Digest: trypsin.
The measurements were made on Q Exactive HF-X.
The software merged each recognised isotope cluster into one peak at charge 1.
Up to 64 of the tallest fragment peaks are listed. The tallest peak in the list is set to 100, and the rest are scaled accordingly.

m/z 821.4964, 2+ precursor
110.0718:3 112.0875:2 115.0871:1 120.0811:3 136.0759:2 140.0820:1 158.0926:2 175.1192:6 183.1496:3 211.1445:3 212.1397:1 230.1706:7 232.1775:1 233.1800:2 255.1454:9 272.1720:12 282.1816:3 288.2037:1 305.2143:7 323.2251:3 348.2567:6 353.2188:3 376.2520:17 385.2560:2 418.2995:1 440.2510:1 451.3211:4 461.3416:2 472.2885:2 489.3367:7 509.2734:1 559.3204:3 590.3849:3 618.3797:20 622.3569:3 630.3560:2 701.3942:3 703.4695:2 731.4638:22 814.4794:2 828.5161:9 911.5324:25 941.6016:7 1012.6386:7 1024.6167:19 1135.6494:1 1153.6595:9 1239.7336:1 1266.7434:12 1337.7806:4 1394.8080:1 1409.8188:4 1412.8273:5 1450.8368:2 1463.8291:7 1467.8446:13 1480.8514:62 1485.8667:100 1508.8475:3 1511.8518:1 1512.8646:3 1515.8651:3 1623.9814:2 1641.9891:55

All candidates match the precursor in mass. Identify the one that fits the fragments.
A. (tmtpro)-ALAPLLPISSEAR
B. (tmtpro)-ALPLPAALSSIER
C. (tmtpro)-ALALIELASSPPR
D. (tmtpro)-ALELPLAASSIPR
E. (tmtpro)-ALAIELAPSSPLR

Option: D; peptide: (tmtpro)-ALELPLAASSIPR. Number of matched b and y ions: 5 for A, 5 for B, 6 for C, 19 for D and 9 for E.

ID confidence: 99%
Matched peaks: imm(R-NH3) at 112.0875, y1-NH3 at 158.0926, y1 at 175.1192, y2-NH3 at 255.1454, y2 at 272.1720, PLA internal at 282.1816, tag ion at 305.2143, a1 at 348.2567, PLAA internal at 353.2188, b1 at 376.2520, y3 at 385.2560, PLAAS internal at 440.2510, a2 at 461.3416, y4 at 472.2885, b2 at 489.3367, y5 at 559.3204, a3 at 590.3849, b3 at 618.3797, y6 at 630.3560, y7 at 701.3942, a4 at 703.4695, b4 at 731.4638, y8 at 814.4794, b5 at 828.5161, y9 at 911.5324, b6 at 941.6016, b7 at 1012.6386, y10 at 1024.6167, y11-H2O at 1135.6494, y11 at 1153.6595, b10-H2O at 1239.7336, y12 at 1266.7434, p at 1641.9891